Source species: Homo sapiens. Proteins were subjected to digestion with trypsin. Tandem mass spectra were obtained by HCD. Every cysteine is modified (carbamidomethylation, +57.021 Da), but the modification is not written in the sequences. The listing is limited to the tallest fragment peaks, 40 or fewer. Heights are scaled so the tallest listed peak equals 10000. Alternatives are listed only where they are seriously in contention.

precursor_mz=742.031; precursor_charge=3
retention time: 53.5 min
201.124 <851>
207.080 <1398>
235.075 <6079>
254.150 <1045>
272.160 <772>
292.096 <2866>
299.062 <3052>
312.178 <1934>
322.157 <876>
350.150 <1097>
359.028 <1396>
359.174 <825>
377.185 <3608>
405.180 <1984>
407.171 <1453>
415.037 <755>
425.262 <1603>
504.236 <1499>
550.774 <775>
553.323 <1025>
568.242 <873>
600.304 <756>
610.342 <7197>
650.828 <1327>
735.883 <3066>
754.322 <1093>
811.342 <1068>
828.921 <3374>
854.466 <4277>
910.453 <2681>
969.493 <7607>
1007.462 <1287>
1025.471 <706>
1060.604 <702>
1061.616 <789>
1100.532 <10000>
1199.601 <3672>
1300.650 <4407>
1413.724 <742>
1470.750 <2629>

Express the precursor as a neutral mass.
2223.071 Da, the result of (m/z minus 1.00728) times 3.

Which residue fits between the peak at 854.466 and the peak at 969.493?
The separation is 115.027, consistent with aspartate (D) at residue mass 115.027.

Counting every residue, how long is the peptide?
19 residues in total.

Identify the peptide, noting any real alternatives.
M[Oxidation]SGIYWGLTVMDLMGQLHR (prob. 99%)

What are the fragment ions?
{"201.12": "internal TV", "207.08": "a2", "235.08": "b2", "254.15": "internal GLT-H2O", "272.16": "internal GLT", "292.10": "b3", "312.18": "y2", "322.16": "internal YW-CO", "350.15": "internal YW", "377.19": "a4", "405.18": "b4", "407.17": "internal YWG", "425.26": "y3", "550.77": "y9^2+", "553.32": "y4", "568.24": "b5", "600.30": "y10^2+", "610.34": "y5", "650.83": "y11^2+", "735.88": "y13^2+", "754.32": "b6", "811.34": "b7", "828.92": "y14^2+", "854.47": "y7", "910.45": "y15^2+", "969.49": "y8", "1007.46": "b9-H2O", "1025.47": "b9", "1100.53": "y9", "1199.60": "y10", "1300.65": "y11", "1413.72": "y12", "1470.75": "y13"}

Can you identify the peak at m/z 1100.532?
The ion y9 gives the peak at m/z 1100.532; it corresponds to the last 9 residues (MDLMGQLHR), charge 1+.

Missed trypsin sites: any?
It has none.

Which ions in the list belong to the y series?
y2, y3, y4, y5, y7, y8, y9, y10, y11, y12, y13, y14 and y15.